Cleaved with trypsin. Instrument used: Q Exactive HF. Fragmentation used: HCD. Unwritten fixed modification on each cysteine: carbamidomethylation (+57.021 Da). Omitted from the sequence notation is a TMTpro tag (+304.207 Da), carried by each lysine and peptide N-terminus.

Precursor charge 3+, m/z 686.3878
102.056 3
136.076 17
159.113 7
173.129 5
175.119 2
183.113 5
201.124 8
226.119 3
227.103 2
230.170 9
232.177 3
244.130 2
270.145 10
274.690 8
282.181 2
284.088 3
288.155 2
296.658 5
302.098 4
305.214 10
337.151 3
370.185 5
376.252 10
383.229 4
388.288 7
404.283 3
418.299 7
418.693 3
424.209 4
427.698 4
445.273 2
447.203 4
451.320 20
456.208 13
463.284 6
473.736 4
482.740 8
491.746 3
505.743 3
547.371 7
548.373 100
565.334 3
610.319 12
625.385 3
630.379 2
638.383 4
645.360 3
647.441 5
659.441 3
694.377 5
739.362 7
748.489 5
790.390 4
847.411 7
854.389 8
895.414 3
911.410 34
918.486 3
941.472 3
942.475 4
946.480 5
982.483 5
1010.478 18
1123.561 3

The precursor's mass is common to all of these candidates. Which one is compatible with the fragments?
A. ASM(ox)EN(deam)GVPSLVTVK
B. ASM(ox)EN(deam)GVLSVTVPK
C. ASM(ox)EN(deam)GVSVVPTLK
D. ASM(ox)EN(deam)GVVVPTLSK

Answer: B

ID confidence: 99%
Peaks accounted for:
- 548.373: y2
- 911.410: b6
- 451.320: y1
- 1010.478: b7
- 610.319: b3
- 305.214: intact tag
- 376.252: b1
- 270.145: internal-SVT-H2O
- 201.124: internal-LS
- 274.690: y2(2+)
- 854.389: b5
- 739.362: b4
- 847.411: b6-CH4SO
- 463.284: b2
- 183.113: internal-LS-H2O
- 748.489: y4
- 946.480: b7-CH4SO
- 173.129: internal-LS-CO
- 647.441: y3
- 982.483: a7
- 790.390: b5-CH4SO
- 302.098: internal-EN(deam)G
- 102.056: E immonium
- 1123.561: b8
- 284.088: internal-EN(deam)G-H2O
- 288.155: internal-SVT
- 445.273: b2-H2O